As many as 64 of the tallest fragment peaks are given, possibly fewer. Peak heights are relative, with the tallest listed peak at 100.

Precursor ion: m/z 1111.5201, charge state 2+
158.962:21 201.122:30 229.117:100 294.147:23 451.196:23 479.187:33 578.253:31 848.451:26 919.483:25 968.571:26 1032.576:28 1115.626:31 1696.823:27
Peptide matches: {"VEFSPC(mmts)GNYFLAILDNVM(ox)K": 0.90}
PTMs: methylthio (MMTS) blocking on C6 and oxidation on M18
Molecular formula: C100H152N22O29S3
Calculated mass: 2221.0258 Da
Taxon: Saccharomyces cerevisiae
Measured neutral mass: 2221.026 Da
Labelled peaks:
* 229.117 = b2
* 201.122 = a2
* 1032.576 = y9
* 848.451 = y7
* 968.571 = y9-CH4SO
* 919.483 = y8
* 294.147 = y2

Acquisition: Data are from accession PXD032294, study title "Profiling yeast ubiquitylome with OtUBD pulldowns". Organism(s): Saccharomyces cerevisiae. Recorded for this sample: material: whole cell lysate, affinity pulldown eluate; medium: YPD; time: mid-exponential phase. Proteins were proteolysed with trypsin. The mass spectrometer used for acquisition was Q Exactive.